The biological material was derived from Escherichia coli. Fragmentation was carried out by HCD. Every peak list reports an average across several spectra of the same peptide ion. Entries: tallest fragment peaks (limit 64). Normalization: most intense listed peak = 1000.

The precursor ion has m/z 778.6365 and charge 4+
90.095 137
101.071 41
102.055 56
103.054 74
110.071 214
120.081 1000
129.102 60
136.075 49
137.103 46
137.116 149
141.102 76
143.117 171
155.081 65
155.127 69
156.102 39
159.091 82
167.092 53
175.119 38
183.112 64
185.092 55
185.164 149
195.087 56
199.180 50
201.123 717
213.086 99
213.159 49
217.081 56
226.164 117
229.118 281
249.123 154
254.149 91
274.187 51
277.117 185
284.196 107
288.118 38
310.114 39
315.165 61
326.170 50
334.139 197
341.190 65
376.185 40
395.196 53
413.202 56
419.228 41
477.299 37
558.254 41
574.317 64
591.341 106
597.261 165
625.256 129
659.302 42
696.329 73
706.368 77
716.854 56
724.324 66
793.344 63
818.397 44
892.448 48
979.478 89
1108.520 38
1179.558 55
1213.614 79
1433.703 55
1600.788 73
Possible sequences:
  DLFEGLLVSDLDGHPAPGVAESWDNK(+8.01)DAK(+8.01)	very high
Mods: a heavy SILAC label on K26 and a heavy SILAC label on K29; Protein: Periplasmic oligopeptide-binding protein OppA (oppA, P23843); Species: Escherichia coli
Peak labels:
90.095 137 (unknown)
101.071 41 (unknown)
102.055 56 (Imm-E)
103.054 74 (unknown)
110.071 214 (Imm-H)
120.081 1000 (Imm-F)
129.102 60 (unknown)
136.075 49 (unknown)
137.103 46 (unknown)
137.116 149 (y(1)-H2O)
141.102 76 (unknown)
143.117 171 (unknown)
155.081 65 (internal PG)
155.127 69 (y(1))
156.102 39 (unknown)
159.091 82 (Imm-W)
167.092 53 (internal GH-CO)
175.119 38 (unknown)
183.112 64 (unknown)
185.092 55 (unknown)
185.164 149 (internal LV-CO)
195.087 56 (internal GH)
199.180 50 (unknown)
201.123 717 (a(2))
213.086 99 (unknown)
213.159 49 (internal LV)
217.081 56 (internal ES)
226.164 117 (y(2))
229.118 281 (b(2))
249.123 154 (internal FE-CO)
254.149 91 (internal PGV)
274.187 51 (unknown)
277.117 185 (internal FE)
284.196 107 (internal GLL)
288.118 38 (internal AES)
310.114 39 (internal DGH)
315.165 61 (unknown)
326.170 50 (unknown)
334.139 197 (internal FEG)
341.190 65 (y(3))
376.185 40 (b(3))
395.196 53 (unknown)
413.202 56 (unknown)
419.228 41 (unknown)
477.299 37 (y(4))
558.254 41 (unknown)
574.317 64 (y(5)-NH3)
591.341 106 (y(5))
597.261 165 (unknown)
625.256 129 (unknown)
659.302 42 (unknown)
696.329 73 (unknown)
706.368 77 (y(6))
716.854 56 (y(13)²⁺)
724.324 66 (unknown)
793.344 63 (unknown)
818.397 44 (unknown)
892.448 48 (y(7))
979.478 89 (y(8))
1108.520 38 (y(9))
1179.558 55 (y(10))
1213.614 79 (unknown)
1433.703 55 (y(27)-NH3²⁺)
1600.788 73 (y(15))